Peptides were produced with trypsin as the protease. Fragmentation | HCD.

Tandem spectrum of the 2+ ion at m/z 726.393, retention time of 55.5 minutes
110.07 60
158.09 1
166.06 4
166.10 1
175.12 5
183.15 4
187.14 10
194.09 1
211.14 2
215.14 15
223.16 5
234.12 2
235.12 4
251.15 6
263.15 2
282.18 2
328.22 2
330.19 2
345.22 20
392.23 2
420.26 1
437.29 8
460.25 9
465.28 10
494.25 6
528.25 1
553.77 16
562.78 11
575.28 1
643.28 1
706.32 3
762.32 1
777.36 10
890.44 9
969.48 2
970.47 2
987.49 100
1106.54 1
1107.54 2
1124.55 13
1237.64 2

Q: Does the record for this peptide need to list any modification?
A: None to report.

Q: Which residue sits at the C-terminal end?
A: Arginine, R.

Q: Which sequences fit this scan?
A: TLIHPIAMDDGLR
Estimated probability: 0.90

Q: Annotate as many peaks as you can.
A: 110.07 -> imm H; 158.09 -> y1-NH3; 175.12 -> y1; 183.15 -> internal-PI-CO; 187.14 -> a2; 211.14 -> internal-PI; 215.14 -> b2; 223.16 -> internal-IH-CO; 235.12 -> internal-HP; 251.15 -> internal-IH; 282.18 -> internal-PIA; 328.22 -> b3; 345.22 -> y3; 437.29 -> a4; 460.25 -> y4; 465.28 -> b4; 494.25 -> y9²⁺; 528.25 -> internal-PIAMD; 553.77 -> y10-H2O²⁺; 562.78 -> y10²⁺; 575.28 -> y5; 643.28 -> internal-PIAMDD; 706.32 -> y6; 777.36 -> y7; 890.44 -> y8; 969.48 -> y9-H2O; 970.47 -> y9-NH3; 987.49 -> y9; 1106.54 -> y10-H2O; 1107.54 -> b10; 1124.55 -> y10; 1237.64 -> y11

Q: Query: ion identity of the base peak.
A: The signal at m/z 987.49 is annotated y9: the last 9 residues (PIAMDDGLR), charge 1+.